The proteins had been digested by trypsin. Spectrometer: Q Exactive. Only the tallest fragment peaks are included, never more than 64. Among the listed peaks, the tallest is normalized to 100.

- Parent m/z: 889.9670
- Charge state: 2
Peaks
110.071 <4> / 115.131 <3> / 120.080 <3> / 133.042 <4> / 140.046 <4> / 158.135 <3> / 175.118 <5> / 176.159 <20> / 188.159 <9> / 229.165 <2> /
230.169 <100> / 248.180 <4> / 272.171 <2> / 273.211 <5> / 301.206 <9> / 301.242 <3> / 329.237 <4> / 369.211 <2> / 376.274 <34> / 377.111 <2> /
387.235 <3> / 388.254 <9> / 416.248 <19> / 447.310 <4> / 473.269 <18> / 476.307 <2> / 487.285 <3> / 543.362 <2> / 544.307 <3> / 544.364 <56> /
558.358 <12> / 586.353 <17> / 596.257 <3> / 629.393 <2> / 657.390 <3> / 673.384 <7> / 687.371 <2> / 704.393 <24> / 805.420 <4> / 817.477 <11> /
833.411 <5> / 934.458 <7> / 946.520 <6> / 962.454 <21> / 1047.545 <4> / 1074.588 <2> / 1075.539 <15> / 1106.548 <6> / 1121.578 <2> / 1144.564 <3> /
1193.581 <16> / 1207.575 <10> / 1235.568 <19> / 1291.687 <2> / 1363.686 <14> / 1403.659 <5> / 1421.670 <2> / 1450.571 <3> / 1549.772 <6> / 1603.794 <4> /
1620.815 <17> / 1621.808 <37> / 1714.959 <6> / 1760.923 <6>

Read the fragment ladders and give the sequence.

Precursor m/z 889.9670, charge 2+, neutral mass 1777.919 Da.

y series | from C-terminus | start H2O + H+ (19.018):
y1 376.274: +357.256 = K(+229.16)
y2 447.310: +71.036 = A
y3 544.364: +97.054 = P
y4 704.393: +160.029 = C(+57.02)
y5 817.477: +113.084 = L/I
y6 946.520: +129.043 = E
y7 1106.548: +160.028 = C(+57.02)
y8 1193.581: +87.033 = S
y10 1363.686: +170.105 = tentatively A + V, or G + L/I, order unknown
Remaining mass between the last y ion and MH+: 415.24 = W with the terminal +229.16

The b ions, taken from the N-terminus, build up from a proton (1.007):
b1 416.248: +415.241 = W with the terminal +229.16
b2 473.269: +57.021 = G
b3 586.353: +113.084 = L/I
b4 673.384: +87.031 = S
b5 833.411: +160.027 = C(+57.02)
b6 962.454: +129.043 = E
b7 1075.539: +113.085 = L/I
b8 1235.568: +160.029 = C(+57.02)
b10 1403.659: +168.091 = tentatively A + P, order unknown
MH+ less water exceeds the last b ion by 357.26, corresponding to K(+229.16)

The sequence assigned to this spectrum is (+229.16)-WGISC(+57.02)ELC(+57.02)PAK(+229.16), and its computed mass is 1777.926 Da. The steps do not tell L from I, so the letters chosen there are not shown by the ladders.

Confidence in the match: secure, 99%
Annotated peaks:
intact tag: 230.169
y3+: 544.364
y1+: 376.274
y4+: 704.393
b6+: 962.454
b1+: 416.248
b8+: 1235.568
b2+: 473.269
b3+: 586.353
y8+: 1193.581
b7+: 1075.539
y10+: 1363.686
a3+: 558.358
y5+: 817.477
a8+: 1207.575
a1+: 388.254
a6+: 934.458
b4+: 673.384
y7+: 1106.548
y6+: 946.520
b10+: 1403.659
b5+: 833.411
a5+: 805.420
y2+: 447.310
a7+: 1047.545
immonium C(cam): 133.042
int SC(+57.02)E: 377.111
y4-NH3+: 687.371